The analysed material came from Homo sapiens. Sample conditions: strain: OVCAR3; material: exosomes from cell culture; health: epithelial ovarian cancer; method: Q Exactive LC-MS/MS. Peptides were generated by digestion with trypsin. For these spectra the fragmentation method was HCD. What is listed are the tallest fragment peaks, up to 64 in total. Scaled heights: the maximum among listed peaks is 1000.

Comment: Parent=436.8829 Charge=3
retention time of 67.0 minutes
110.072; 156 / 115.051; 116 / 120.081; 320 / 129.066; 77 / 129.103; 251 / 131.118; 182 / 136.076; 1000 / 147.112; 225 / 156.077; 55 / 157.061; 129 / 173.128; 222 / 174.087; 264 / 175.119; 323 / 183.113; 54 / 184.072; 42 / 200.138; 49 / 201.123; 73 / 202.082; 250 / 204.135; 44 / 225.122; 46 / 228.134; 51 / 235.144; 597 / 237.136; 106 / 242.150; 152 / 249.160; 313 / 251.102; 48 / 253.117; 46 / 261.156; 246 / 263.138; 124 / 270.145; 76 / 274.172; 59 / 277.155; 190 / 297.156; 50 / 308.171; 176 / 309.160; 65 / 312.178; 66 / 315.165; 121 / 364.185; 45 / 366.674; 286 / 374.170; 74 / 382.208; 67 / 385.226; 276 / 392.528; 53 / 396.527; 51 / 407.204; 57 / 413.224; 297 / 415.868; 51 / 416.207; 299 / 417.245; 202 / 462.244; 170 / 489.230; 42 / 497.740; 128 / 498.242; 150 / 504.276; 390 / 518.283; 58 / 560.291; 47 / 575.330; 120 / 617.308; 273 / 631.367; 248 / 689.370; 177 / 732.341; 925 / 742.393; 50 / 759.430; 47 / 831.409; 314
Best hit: NSLYVN[+0.9840]GFTHR
Match probability: 0.99
Elemental formula: C58H85N17O18; Precursor error: +0.8 ppm; Intensity explained: 63%; Backbone bonds with an ion: 9 of 10; From protein: Mucin-16 (MUC16, Q8WXI7)
Fragment assignments: y1 = 175.119; y2 = 312.178; y3 = 413.224; y4 = 560.291; y5 = 617.308; y5^2+ = 309.160; y6 = 732.341; y6^2+ = 366.674; y7 = 831.409; y7^2+ = 416.207; y8^2+ = 497.740; b2 = 202.082; b3 = 315.165; y7-H2O^2+ = 407.204; y8-NH3^2+ = 489.230; b2-H2O = 184.072; b3-H2O = 297.156; a2 = 174.087; SL-CO internal = 173.128; SL-H2O internal = 183.113; SL internal = 201.123; YV-CO internal = 235.144; LY-CO internal = 249.160; YV internal = 263.138; LY internal = 277.155; SLY internal = 364.185; Imm-H = 110.072; Imm-F = 120.081; Imm-Y = 136.076; y8^2+ 13C = 498.242